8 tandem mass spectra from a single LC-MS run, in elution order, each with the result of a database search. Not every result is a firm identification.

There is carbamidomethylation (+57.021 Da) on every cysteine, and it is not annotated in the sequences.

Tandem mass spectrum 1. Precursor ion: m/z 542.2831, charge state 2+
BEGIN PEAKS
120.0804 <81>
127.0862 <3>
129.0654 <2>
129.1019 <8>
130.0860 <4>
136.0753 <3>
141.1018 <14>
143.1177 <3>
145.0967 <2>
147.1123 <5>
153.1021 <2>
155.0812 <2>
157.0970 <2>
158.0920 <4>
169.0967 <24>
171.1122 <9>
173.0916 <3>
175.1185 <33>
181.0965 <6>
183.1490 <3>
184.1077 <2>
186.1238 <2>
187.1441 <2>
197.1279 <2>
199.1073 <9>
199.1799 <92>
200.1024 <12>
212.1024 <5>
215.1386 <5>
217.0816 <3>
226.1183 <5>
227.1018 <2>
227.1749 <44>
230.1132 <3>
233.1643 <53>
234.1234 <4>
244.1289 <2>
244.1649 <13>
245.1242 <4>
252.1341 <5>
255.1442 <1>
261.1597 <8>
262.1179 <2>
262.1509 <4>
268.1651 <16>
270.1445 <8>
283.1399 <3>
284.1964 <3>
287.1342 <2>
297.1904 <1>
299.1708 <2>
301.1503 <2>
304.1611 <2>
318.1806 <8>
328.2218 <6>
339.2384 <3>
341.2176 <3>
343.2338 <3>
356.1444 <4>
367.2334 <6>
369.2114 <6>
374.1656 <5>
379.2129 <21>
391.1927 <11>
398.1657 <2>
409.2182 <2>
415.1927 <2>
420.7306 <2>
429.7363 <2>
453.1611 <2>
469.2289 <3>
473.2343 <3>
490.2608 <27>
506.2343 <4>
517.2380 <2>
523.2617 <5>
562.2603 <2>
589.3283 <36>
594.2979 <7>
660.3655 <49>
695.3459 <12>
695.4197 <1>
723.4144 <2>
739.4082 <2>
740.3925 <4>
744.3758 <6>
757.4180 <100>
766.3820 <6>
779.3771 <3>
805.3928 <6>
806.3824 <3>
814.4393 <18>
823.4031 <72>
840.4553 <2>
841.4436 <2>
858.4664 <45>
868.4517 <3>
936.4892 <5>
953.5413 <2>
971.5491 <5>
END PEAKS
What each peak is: 120.0804 is imm. F, 158.0920 is y1-NH3, 175.1185 is y1, 212.1024 is internal GAT-H2O, 226.1183 is internal ATA-H2O, 230.1132 is internal GAT, 233.1643 is a2, 244.1289 is internal ATA, 245.1242 is y2-NH3, 261.1597 is b2, 262.1509 is y2, 287.1342 is internal TAN, 301.1503 is internal GATA, 318.1806 is b3, 409.2182 is y3, 490.2608 is b5, 506.2343 is y4-NH3, 523.2617 is y4, 594.2979 is y5, 695.3459 is y6, 766.3820 is y7, 805.3928 is b8-NH3, 806.3824 is y8-NH3, 823.4031 is y8, 936.4892 is y9
Possible identities:
  FIGATANFSR | 99%
Organism: Homo sapiens
Probably mixed in: LITPAVVSER/2 at m/z 542.82, with 227.1749 is b2, 304.1611 is y2, 328.2218 is b3, 391.1927 is y3, 589.3283 is y5, 660.3655 is y6, 757.4180 is y7, 858.4664 is y8, 971.5491 is y9

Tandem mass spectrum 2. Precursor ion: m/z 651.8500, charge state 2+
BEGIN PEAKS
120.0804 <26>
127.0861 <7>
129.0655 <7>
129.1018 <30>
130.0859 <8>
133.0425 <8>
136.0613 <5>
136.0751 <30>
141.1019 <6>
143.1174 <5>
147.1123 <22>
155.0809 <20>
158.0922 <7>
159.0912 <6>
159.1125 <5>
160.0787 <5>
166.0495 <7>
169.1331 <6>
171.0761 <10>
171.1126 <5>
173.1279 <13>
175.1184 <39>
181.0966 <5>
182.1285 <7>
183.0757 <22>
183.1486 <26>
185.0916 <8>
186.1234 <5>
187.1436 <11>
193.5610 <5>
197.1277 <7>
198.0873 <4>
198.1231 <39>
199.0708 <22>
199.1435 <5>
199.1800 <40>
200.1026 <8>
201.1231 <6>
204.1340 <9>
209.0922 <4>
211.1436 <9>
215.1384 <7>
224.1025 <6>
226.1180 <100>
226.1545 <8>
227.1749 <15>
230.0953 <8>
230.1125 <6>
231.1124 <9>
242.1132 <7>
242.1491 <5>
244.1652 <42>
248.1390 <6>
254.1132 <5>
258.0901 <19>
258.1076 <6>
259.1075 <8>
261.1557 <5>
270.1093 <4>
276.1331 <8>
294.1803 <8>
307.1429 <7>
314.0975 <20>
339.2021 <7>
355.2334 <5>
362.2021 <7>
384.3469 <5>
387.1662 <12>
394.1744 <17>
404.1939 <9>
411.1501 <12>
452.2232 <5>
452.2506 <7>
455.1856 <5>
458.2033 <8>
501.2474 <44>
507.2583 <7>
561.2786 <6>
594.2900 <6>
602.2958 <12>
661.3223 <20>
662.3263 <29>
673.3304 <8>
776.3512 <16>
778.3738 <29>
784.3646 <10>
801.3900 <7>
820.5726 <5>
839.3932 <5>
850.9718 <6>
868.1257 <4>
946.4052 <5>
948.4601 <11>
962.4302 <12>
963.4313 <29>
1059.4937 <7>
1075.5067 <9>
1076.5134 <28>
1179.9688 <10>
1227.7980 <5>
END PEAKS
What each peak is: 120.0804 is imm. F, 129.1018 is y1-H2O, 130.0859 is y1-NH3, 133.0425 is imm. C(cam), 147.1123 is y1, 199.1800 is a2, 226.1545 is y2-H2O, 227.1749 is b2, 244.1652 is y2, 355.2334 is b3, 387.1662 is y3-NH3, 404.1939 is y3, 501.2474 is y4, 602.2958 is y5, 673.3304 is y6, 784.3646 is y7-NH3, 801.3900 is y7, 948.4601 is y8, 1059.4937 is y9-NH3, 1076.5134 is y9
Possible identities:
  IIQFQATPCPK | 99%
Organism: Homo sapiens

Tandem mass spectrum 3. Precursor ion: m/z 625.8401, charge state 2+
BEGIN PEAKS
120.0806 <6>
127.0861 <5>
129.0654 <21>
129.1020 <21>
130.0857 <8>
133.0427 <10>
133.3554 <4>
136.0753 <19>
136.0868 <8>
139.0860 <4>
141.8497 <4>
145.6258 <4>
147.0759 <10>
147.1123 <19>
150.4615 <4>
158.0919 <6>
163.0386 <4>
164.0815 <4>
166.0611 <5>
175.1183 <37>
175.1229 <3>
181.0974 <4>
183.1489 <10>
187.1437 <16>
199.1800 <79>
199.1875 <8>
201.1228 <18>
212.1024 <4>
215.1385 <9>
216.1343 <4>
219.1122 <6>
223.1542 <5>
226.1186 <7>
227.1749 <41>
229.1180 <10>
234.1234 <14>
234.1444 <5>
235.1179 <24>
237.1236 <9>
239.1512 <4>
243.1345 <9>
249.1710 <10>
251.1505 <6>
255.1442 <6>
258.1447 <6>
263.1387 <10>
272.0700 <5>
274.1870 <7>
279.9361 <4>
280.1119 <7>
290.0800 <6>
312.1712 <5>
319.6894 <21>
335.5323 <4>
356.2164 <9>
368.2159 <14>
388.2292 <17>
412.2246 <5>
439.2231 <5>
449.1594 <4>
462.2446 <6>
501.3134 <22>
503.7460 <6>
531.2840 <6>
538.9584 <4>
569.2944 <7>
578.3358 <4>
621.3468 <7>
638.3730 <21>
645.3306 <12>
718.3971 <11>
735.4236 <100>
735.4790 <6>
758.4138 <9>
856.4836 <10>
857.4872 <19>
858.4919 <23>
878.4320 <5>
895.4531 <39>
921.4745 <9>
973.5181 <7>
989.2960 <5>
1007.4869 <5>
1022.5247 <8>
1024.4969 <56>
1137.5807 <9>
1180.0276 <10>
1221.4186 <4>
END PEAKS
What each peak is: 133.0427 is imm. C(cam), 158.0919 is y1-NH3, 175.1183 is y1, 199.1800 is a2, 215.1385 is internal LE-CO, 223.1542 is internal HL-CO, 227.1749 is b2, 235.1179 is internal PH, 243.1345 is internal LE, 251.1505 is internal HL, 272.0700 is internal EC-H2O, 274.1870 is y2, 290.0800 is internal EC, 319.6894 is y5++, 356.2164 is b3, 368.2159 is y6++, 388.2292 is y3, 462.2446 is internal PHLN, 501.3134 is y4, 503.7460 is y8-H2O++, 569.2944 is y9++, 621.3468 is y5-NH3, 638.3730 is y5, 718.3971 is y6-NH3, 735.4236 is y6, 878.4320 is y7-NH3, 895.4531 is y7, 1024.4969 is y8, 1137.5807 is y9
Possible identities:
  LLECPHLNVR | 99%
Organism: Homo sapiens

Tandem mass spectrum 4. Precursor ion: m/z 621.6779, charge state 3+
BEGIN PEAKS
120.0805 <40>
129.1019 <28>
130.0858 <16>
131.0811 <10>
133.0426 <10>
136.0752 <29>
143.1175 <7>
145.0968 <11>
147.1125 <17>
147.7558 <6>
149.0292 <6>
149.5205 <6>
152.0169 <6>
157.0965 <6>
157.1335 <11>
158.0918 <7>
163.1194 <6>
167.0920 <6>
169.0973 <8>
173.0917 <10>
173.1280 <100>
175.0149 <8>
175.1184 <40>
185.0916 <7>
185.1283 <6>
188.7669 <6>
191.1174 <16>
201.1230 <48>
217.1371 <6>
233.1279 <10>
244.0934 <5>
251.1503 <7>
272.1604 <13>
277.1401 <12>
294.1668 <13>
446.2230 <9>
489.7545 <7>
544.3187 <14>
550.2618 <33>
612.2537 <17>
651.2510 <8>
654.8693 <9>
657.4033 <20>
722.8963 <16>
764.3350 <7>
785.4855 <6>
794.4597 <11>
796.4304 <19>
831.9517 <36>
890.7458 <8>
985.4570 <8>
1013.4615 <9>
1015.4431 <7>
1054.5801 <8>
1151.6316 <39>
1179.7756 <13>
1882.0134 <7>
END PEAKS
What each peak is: 120.0805 is imm. F, 136.0752 is imm. Y, 157.1335 is internal LA-CO, 158.0918 is y1-NH3, 173.1280 is a2, 175.1184 is y1, 185.1283 is internal LA, 201.1230 is b2, 251.1503 is internal HL, 272.1604 is b3, 294.1668 is internal HR, 544.3187 is y4, 657.4033 is y5, 722.8963 is y11++, 794.4597 is y6, 796.4304 is y12++, 831.9517 is y13++, 1054.5801 is y8, 1151.6316 is y9
Possible identities:
  SLAFHRPPYHLLQQR | 99%
Organism: Homo sapiens

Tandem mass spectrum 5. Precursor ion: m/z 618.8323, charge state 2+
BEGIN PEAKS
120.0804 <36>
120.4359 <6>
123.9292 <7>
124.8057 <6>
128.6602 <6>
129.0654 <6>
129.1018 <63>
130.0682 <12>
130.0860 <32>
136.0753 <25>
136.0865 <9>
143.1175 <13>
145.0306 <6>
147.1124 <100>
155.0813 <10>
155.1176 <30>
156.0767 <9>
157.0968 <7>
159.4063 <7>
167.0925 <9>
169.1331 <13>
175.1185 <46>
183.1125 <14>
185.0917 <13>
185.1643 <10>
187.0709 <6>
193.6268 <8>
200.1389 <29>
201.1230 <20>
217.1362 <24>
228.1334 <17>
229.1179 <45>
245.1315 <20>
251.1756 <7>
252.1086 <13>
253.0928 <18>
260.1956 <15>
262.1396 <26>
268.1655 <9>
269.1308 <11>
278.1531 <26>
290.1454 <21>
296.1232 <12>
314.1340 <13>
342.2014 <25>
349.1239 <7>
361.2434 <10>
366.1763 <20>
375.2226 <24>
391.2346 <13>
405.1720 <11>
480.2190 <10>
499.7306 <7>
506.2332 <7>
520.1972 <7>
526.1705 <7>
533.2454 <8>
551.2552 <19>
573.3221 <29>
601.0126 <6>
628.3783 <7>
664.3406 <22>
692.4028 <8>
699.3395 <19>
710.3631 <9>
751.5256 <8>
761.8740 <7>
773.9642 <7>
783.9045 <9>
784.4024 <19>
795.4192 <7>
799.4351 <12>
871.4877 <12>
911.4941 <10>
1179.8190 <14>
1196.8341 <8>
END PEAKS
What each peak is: no ion series assigned
Possible identities: none found

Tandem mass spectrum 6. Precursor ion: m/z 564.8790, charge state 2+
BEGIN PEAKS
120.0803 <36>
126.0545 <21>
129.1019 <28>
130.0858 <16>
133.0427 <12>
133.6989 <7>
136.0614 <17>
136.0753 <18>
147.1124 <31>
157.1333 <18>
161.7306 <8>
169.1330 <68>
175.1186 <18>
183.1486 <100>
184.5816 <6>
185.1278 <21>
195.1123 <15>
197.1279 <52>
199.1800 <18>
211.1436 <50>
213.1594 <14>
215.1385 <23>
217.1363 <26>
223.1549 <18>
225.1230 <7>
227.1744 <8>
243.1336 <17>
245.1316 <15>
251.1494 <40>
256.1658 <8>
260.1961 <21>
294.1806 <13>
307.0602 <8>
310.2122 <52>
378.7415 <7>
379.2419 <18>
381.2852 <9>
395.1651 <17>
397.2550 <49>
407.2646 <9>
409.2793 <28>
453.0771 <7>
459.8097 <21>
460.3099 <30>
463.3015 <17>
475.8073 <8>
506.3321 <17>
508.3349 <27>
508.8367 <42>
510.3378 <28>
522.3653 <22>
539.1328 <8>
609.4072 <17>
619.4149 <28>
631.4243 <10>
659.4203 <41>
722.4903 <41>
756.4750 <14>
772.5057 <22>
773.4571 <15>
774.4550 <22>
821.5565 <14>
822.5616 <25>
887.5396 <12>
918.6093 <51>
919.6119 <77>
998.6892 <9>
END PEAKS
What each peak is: 129.1019 is y1-H2O, 130.0858 is y1-NH3, 147.1124 is y1, 183.1486 is a2, 211.1436 is b2, 260.1961 is y2, 294.1806 is internal PPV, 310.2122 is internal PVL, 379.2419 is y3-H2O, 397.2550 is y3, 407.2646 is b4, 409.2793 is internal PVLV, 459.8097 is y8++, 463.3015 is internal LVLH, 506.3321 is internal PPVLV, 508.3349 is y9++, 510.3378 is y4, 522.3653 is internal PVLVL, 609.4072 is y5, 619.4149 is b6, 659.4203 is internal PVLVLH, 722.4903 is y6, 821.5565 is y7, 918.6093 is y8
Possible identities:
  LPPVLVLHLK | 99%
Organism: Homo sapiens

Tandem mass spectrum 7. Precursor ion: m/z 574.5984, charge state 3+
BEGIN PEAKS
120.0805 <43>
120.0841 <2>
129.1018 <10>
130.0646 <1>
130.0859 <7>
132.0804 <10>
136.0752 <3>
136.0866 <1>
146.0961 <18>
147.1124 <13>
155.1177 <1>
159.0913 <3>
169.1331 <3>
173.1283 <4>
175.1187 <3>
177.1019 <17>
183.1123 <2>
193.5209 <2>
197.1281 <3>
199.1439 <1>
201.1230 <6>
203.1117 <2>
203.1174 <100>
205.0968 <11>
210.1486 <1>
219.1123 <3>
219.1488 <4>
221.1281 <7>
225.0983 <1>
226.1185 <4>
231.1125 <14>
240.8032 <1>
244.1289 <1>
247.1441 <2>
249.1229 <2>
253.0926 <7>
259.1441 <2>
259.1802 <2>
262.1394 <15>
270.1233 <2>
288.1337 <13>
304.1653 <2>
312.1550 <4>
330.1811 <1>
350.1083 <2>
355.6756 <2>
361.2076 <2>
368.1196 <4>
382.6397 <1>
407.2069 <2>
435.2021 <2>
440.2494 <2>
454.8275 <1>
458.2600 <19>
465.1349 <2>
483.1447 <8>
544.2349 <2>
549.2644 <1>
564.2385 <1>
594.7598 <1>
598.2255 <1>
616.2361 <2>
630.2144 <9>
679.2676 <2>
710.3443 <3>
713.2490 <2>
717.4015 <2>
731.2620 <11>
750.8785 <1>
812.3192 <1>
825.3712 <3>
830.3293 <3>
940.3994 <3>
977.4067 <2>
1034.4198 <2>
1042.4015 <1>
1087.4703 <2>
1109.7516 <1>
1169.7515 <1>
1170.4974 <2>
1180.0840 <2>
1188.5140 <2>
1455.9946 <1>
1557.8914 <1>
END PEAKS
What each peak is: no ion series assigned
Possible identities: no peptide assigned

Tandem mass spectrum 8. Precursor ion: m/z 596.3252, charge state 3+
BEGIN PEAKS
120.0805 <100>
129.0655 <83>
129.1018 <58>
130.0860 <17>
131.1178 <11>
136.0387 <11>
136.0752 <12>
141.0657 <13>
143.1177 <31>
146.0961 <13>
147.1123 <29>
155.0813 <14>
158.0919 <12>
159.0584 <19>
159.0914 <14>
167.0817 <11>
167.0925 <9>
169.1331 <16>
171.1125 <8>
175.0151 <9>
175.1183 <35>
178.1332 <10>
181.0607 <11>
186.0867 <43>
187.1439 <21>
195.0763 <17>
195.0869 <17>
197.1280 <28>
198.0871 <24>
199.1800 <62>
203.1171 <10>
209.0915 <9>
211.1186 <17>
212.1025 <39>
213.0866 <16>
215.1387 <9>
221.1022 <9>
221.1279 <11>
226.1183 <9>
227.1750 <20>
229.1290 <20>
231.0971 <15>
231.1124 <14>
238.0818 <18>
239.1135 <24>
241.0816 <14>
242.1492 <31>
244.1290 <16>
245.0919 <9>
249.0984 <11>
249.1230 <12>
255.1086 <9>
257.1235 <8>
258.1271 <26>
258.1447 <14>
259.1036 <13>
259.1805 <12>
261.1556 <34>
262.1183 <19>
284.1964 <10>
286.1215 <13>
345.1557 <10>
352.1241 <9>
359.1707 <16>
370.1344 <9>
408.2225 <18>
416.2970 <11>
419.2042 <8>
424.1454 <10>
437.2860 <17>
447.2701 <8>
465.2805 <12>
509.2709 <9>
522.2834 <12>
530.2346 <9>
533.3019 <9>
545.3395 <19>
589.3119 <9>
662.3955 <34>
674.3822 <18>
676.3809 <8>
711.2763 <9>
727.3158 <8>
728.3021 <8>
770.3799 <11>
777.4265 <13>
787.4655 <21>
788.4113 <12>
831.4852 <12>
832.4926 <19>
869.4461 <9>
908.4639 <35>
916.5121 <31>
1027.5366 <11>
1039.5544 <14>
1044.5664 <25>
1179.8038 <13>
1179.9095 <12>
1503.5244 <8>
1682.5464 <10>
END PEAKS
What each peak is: 120.0805 is imm. F, 129.0655 is b2, 129.1018 is y1-H2O, 130.0860 is y1-NH3, 147.1123 is y1, 158.0919 is a3, 186.0867 is b3, 229.1290 is a4, 239.1135 is b4-H2O, 242.1492 is internal GAL, 244.1290 is y2-NH3, 257.1235 is b4, 261.1556 is y2, 408.2225 is y3, 465.2805 is b6-H2O, 509.2709 is y4, 770.3799 is y6, 869.4461 is y7, 1039.5544 is y9
Possible identities:
  GAGALLQHGLVNFTFNK | 99%
Organism: Homo sapiens

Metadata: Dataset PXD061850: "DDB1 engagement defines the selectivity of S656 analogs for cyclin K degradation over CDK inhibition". Taxonomy: Homo sapiens. The study characterises S656, a molecular glue degrader that drives CRL4-dependent degradation of cyclin K, found in a phenotypic screen of primary acute myeloid leukemia specimens. Whole-proteome mass spectrometry compared OCI-AML5 cells treated for 5 hours with 8 µM S656 or DMSO vehicle in biological triplicate. Conditions of this sample: strain: OCI-AML5; material: cells. Protease used: trypsin. Setup: Q Exactive HF, HCD.